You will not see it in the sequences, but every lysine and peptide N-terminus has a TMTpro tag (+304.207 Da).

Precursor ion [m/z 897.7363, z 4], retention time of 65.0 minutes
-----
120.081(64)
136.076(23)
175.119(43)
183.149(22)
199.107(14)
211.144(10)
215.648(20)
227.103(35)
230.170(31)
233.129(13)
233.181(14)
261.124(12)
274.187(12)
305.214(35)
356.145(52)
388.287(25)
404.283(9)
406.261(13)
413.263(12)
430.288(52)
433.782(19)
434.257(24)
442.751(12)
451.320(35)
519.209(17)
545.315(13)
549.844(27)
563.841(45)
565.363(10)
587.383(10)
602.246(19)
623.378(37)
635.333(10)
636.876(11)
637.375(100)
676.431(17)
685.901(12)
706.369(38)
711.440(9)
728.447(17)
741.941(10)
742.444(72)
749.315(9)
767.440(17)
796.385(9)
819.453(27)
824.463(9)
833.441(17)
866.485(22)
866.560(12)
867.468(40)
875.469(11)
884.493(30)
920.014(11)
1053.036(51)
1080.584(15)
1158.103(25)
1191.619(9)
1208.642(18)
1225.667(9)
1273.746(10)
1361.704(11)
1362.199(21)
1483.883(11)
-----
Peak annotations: immonium F = 120.081, immonium Y = 136.076, y1 = 175.119, internal PI-CO = 183.149, internal PE-CO = 199.107, internal PI = 211.144, y3²⁺ = 215.648, internal PE = 227.103, internal PY-CO = 233.129, internal PY = 261.124, y2 = 274.187, whole tag = 305.214, internal PEE = 356.145, a1 = 406.261, y3-NH3 = 413.263, y3 = 430.288, b2²⁺ = 433.782, b1 = 434.257, y7²⁺ = 442.751, internal PEEY = 519.209, y4 = 545.315, b4²⁺ = 563.841, b5²⁺ = 637.375, b6²⁺ = 685.901, b7²⁺ = 742.444, y7-H2O = 866.485, b2 = 866.560, y7-NH3 = 867.468, y14²⁺ = 875.469, y7 = 884.493, b10²⁺ = 920.014, y17²⁺ = 1053.036, y9-NH3 = 1080.584, y19²⁺ = 1158.103, y10-NH3 = 1208.642, y10 = 1225.667, b5 = 1273.746, y22²⁺ = 1361.704, y22²⁺+i = 1362.199, b7 = 1483.883
Candidate sequences:
1) EKPYFPIPEEYTFIQNVPLEDRVR (prob. 0.99)
Modified residues: only the fixed ones; Formula: C155[13C]14H257N35[15N]4O46; Cleavages seen: 13 of 23; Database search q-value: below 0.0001; From protein: Heterogeneous nuclear ribonucleoprotein U (HNRNPU, Q00839); Protein's organism: Homo sapiens; Stretches of unproven order: P3-Y4, P8-E10, Y11-I14, Q15-V17, P18-E20

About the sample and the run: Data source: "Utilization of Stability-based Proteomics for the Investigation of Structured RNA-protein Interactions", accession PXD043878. The specimen is from Homo sapiens. Cleaved with trypsin. MS instrument: Orbitrap Exploris 480 | fragmentation: HCD.